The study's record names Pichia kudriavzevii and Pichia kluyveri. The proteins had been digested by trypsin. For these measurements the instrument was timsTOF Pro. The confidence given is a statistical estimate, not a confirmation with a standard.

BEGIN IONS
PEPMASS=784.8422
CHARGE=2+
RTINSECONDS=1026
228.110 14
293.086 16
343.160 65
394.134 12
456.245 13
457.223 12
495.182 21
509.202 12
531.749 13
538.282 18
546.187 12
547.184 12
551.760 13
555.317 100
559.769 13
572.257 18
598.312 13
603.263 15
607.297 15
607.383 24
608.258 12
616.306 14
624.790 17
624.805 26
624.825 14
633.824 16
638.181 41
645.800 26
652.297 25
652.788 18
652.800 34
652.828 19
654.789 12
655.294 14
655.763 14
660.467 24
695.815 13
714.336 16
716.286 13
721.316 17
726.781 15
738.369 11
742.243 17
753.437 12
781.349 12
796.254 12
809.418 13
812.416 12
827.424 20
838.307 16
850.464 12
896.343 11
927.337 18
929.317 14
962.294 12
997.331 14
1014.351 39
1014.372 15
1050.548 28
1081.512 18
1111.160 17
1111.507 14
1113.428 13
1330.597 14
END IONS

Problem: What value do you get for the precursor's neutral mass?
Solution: Multiplying (m/z − 1.00728) by 2 gives a neutral mass of 1567.670 Da.

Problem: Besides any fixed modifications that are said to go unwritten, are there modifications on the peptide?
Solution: The answer is yes: carbamidomethylation on C10 and carbamidomethylation on C14.

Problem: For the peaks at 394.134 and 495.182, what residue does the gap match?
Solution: Gap: 101.048 | Match: threonine (T) | Residue mass: 101.048

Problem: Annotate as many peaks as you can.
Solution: {"293.086": "y2+", "394.134": "y3+", "495.182": "y4+", "742.243": "y6+", "927.337": "y8+", "1014.351": "y9+", "1113.428": "y10+", "343.160": "b3+", "456.245": "b4+", "555.317": "b5+", "827.424": "b8+", "638.181": "y5-NH3+", "796.254": "y7-NH3+", "997.331": "y9-NH3+", "538.282": "b5-NH3+", "738.369": "b7-H2O+", "809.418": "b8-H2O+"}

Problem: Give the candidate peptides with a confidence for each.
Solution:
- DLNIVSNASC(cam)TTNC(cam) | 0.99

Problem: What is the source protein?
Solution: Glyceraldehyde-3-phosphate dehydrogenase (DAPK24_000430, A0AAV5QXE4, Pichia kluyveri), residues 142 to 155.

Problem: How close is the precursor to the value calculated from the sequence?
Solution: m/z calculated: 784.8376. Resulting error: +5.9 ppm.

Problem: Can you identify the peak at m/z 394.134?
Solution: Ion: y3+. m/z: 394.134. Corresponds to the last 3 residues (TNC), charge 1+.

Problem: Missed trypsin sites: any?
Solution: None were missed.